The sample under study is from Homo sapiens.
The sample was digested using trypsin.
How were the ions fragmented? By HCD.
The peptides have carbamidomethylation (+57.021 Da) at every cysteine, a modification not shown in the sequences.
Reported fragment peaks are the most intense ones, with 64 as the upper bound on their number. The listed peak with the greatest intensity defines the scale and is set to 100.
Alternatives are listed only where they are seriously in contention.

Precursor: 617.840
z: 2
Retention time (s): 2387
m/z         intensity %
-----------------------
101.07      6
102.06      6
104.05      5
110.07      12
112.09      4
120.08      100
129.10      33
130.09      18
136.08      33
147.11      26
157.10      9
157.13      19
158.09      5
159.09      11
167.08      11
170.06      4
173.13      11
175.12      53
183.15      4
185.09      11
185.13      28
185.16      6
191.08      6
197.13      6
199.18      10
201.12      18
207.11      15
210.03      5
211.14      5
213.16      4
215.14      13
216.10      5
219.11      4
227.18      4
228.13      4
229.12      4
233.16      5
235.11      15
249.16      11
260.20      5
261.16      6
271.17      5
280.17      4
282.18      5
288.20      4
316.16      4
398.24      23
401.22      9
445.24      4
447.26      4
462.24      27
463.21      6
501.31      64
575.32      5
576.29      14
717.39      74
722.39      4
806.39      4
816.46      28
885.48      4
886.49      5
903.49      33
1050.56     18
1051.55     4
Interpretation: LAFSVTN[Deamidated]NVIR - 0.90
Elemental formula: C55H91N15O17
Intensity explained: 58%
Taxon: Homo sapiens
Order not shown by the fragments: L1-A2, T6-N7, N8-V9
Fragment annotation: 112.09 Imm-R-NH3, 120.08 Imm-F, 157.13 a2, 158.09 y1-NH3, 173.13 int. VT-CO, 175.12 y1, 185.13 b2, 185.16 int. VI-CO, 201.12 int. VT, 207.11 int. FS-CO, 213.16 int. VI, 219.11 int. AF, 235.11 int. FS, 271.17 y2-NH3, 288.20 y2, 401.22 b4-H2O, 501.31 y4, 717.39 y6, 816.46 y7, 885.48 y8-H2O, 886.49 y8-H2O iso1, 903.49 y8, 1050.56 y9